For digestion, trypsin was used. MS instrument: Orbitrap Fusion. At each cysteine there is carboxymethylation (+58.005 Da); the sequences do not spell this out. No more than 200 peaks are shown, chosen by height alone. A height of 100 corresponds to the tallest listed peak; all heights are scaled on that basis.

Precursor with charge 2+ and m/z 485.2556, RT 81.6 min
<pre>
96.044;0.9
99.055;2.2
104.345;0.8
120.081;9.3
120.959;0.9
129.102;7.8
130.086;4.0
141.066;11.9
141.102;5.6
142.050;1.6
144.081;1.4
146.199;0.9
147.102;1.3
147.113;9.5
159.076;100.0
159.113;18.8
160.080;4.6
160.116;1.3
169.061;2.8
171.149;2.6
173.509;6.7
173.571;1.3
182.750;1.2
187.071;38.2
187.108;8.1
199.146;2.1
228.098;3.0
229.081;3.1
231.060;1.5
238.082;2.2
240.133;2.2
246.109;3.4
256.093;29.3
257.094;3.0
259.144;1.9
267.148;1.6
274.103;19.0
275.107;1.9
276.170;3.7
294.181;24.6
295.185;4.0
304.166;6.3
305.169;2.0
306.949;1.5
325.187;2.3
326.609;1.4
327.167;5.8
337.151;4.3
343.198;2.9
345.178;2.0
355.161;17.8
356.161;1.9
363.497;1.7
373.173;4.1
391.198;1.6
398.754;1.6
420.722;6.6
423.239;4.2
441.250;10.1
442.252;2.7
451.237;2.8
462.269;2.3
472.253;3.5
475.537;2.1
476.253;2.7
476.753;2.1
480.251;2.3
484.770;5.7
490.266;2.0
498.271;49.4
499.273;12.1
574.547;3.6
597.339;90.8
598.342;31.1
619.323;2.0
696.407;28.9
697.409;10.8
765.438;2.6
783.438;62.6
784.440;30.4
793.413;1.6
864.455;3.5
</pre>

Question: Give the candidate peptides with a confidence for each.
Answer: DASVVGFFK - 0.99

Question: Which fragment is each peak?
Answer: [(159.076, "a2"), (597.339, "y5"), (783.438, "y7"), (498.271, "y4"), (187.071, "b2"), (598.342, "y5 isotope"), (784.440, "y7 isotope"), (256.093, "b3-H2O"), (696.407, "y6"), (294.181, "y2"), (274.103, "b3"), (159.113, "int(SV-CO)"), (355.161, "b4-H2O"), (499.273, "y4 isotope"), (697.409, "y6 isotope"), (441.250, "y3"), (147.113, "y1"), (120.081, "imm. F"), (187.108, "int(SV)"), (129.102, "y1-H2O"), (304.166, "int(VGF)"), (160.080, "a2 isotope"), (423.239, "y3-H2O"), (373.173, "b4"), (130.086, "y1-NH3"), (295.185, "y2 isotope"), (276.170, "y2-H2O"), (246.109, "a3"), (257.094, "b3-H2O isotope"), (343.198, "int(SVVG)"), (169.061, "b2-H2O"), (451.237, "int(VGFF)"), (476.253, "parent-H2O^2"), (442.252, "y3 isotope"), (171.149, "int(VV-CO)"), (199.146, "int(VV)"), (476.753, "parent-H2O^2 isotope"), (345.178, "a4"), (305.169, "int(VGF) isotope"), (275.107, "b3 isotope"), (160.116, "int(SV-CO) isotope")]

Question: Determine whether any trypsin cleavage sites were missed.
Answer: Missed sites: 0.

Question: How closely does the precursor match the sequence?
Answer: Compared with the calculated m/z (485.2556), the error amounts to -0.1 ppm.

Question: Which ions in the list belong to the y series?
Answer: y1, y2, y3, y4, y5, y6 and y7.